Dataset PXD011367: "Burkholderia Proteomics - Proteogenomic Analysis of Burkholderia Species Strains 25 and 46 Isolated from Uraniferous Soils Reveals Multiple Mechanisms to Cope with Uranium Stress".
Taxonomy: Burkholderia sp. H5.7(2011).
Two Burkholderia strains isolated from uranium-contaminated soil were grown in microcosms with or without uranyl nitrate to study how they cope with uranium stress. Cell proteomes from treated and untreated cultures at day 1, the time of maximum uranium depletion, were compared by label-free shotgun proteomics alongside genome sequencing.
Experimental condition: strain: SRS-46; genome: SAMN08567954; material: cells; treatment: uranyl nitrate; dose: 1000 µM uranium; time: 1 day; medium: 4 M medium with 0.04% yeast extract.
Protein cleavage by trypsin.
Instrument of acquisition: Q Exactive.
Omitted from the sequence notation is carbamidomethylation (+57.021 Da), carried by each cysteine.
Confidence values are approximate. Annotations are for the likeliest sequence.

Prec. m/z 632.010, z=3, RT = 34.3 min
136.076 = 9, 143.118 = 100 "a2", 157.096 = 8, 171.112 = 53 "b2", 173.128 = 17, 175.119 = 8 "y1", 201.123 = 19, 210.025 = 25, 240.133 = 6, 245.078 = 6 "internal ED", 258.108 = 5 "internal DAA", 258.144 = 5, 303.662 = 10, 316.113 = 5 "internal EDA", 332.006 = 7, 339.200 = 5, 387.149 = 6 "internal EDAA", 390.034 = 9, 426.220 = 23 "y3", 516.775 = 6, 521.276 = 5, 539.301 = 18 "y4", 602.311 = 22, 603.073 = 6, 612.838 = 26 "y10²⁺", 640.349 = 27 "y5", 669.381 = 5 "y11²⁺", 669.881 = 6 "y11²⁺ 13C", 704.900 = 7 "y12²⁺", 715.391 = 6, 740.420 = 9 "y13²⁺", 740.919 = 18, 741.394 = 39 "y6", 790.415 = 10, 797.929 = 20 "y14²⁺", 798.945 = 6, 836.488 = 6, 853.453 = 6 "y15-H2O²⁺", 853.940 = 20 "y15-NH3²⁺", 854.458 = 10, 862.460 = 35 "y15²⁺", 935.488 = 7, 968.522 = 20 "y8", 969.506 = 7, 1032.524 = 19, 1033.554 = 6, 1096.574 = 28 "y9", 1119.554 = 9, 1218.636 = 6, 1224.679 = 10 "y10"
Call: AVEDAALKQNLTTLHNR (prob. 0.99)
Monoisotopic mass: 1893.0068 Da
Source protein: Protein translocase subunit SecD (secD, A0A1R1J3M6)
Precursor neutral mass: 1893.008 Da
Order not shown by the fragments: A1-V2, N10-L11, H15-N16